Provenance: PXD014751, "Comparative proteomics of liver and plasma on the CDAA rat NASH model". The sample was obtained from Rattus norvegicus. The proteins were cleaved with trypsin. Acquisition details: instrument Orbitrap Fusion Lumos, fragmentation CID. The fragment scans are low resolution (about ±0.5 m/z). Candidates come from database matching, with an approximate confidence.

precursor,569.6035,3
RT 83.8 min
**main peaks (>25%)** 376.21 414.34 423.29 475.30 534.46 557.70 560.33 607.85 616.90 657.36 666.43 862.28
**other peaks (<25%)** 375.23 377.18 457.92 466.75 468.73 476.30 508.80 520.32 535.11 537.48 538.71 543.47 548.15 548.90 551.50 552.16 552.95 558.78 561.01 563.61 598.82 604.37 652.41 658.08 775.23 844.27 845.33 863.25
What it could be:
1) ENHSC(+57.02)FSPGSEVK(+229.16) 99%
Modified residues: carbamidomethylation on C5 and a TMT 6/10/11-plex tag on K13 | Chemical formula: C69[13C]4H112N19[15N]O25S | Share of listed intensity explained: 70% | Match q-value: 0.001 | Taxon: Rattus norvegicus
Annotation:
  376.21 y1+
  377.18 y1+ isotope
  414.34 y6-H2O++
  423.29 y6++
  457.92 y7-H2O++
  466.75 y7++
  475.30 y2+
  476.30 y2+ isotope
  508.80 b9++
  552.16 b10++
  563.61 prec-H2O+++
  604.37 y3+
  607.85 b11-H2O++
  616.90 b11++
  657.36 b12-H2O++
  666.43 b12++
  775.23 b6+
  844.27 b7-H2O+
  845.33 b7-H2O+ isotope
  862.28 b7+
  863.25 b7+ isotope